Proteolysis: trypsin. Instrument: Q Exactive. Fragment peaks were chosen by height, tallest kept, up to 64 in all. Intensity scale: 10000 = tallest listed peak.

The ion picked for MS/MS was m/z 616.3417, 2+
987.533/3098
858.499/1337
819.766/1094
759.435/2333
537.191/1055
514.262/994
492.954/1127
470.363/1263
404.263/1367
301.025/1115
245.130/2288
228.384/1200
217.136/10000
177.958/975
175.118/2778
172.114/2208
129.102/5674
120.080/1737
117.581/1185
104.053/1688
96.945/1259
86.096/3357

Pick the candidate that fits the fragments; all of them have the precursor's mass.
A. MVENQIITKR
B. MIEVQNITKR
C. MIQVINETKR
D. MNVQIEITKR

The answer is B.

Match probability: 99%
Fragment annotation:
- 86.096: imm L/I
- 104.053: imm M
- 175.118: y_1
- 217.136: a_2
- 245.130: b_2
- 404.263: y_3
- 759.435: y_6
- 858.499: y_7
- 987.533: y_8